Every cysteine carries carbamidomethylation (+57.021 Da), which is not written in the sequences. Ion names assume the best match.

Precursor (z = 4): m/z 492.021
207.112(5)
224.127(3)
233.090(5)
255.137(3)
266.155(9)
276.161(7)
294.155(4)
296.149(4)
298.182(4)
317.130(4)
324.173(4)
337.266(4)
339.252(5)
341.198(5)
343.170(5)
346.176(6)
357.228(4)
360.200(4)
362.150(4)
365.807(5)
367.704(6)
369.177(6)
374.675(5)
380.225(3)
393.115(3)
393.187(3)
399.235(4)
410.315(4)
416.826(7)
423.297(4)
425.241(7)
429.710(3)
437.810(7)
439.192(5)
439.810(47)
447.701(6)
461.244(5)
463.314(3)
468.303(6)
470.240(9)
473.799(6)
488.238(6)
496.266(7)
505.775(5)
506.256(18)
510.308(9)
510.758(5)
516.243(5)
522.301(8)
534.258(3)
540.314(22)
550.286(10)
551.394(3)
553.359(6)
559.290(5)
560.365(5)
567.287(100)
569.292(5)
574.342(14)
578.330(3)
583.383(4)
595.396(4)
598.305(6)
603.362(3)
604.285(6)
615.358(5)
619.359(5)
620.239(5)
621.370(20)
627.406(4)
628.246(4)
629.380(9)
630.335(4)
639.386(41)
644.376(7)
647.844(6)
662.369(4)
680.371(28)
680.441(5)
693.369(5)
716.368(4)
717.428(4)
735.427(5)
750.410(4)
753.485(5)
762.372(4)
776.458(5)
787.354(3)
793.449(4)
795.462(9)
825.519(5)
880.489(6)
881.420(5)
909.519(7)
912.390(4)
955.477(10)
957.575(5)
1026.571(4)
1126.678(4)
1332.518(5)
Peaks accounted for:
- y5, 567.29
- b6, 639.39
- y6, 680.37
- b5, 540.31
- b6-H2O, 621.37
- y4, 470.24
- b5-H2O, 522.30
- y9-H2O++, 496.27
- y8, 880.49
- y11-H2O++, 598.31
- b7-NH3, 735.43
- y3++, 207.11
- y6-H2O, 662.37
- internal PLVI, 423.30
- y7, 793.45
Top candidate: NSKPLVIFGESILPGEHK - 0.90
Elemental formula: C90H145N23O26 | Calculated monoisotopic mass: 1964.0731 Da | Intensity explained: 35% | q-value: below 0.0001 | Taxon: Flavobacterium johnsoniae | Order not shown by the fragments: N1-L5, I7-E10, E16-K18

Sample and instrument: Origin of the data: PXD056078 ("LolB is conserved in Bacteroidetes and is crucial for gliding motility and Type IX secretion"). Species sampled: Flavobacterium johnsoniae. Protein cleavage by trypsin. Spectra from timsTOF Pro.